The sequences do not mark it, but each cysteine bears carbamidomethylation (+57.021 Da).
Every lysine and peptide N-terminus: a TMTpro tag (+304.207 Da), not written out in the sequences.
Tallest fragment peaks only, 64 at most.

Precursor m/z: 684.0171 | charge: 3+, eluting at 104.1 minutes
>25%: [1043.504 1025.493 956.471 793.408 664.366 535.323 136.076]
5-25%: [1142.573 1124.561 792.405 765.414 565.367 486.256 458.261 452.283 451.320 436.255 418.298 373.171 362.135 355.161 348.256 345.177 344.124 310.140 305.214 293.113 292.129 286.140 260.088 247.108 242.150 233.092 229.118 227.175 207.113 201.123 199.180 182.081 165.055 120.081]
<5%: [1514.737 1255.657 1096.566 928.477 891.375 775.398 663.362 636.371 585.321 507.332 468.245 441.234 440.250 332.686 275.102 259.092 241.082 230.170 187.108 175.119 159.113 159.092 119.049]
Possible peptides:
- MVEEYSVLSGDILQY: 99%
Mods: only the fixed ones
Molecular formula: C86[13C]7H145N17[15N]2O30S
Theoretical neutral mass: 2049.0301 Da
Bond coverage: 11 of 14
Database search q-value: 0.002
Taxon: Rattus norvegicus
Neutral mass: 2049.029 Da
Fragment matches: imm(Y) 136.076 | SV-CO internal 159.113 | y1 182.081 | SV internal 187.108 | IL-CO internal 199.180 | LS internal 201.123 | IL internal 227.175 | VE internal 229.118 | EE-H2O internal 241.082 | LQ internal 242.150 | EE internal 259.092 | SGD internal 260.088 | GDI internal 286.140 | y2-H2O 292.129 | y2-NH3 293.113 | cleaved tag 305.214 | y2 310.140 | LSGD internal 373.171 | b1 436.255 | a2 507.332 | b2 535.323 | a3 636.371 | b3 664.366 | a4 765.414 | b4-H2O 775.398 | b4 793.408 | a5 928.477 | b5 956.471 | b6-H2O 1025.493 | b6 1043.504 | b7-H2O 1124.561 | b7 1142.573 | b8 1255.657 | b11 1514.737

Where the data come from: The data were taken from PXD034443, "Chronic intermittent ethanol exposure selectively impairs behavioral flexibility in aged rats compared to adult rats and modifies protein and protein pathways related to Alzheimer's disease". The sample is from Rattus norvegicus. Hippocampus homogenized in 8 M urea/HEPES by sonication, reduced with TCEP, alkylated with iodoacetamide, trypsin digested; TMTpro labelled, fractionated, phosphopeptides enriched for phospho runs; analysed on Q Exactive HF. The sample: material: hippocampus; time: aged (70 weeks old at start); tmt mix: ethanol gavage and water gavage rats; fraction: 20. Digestion: trypsin. The spectra were recorded on Q Exactive HF.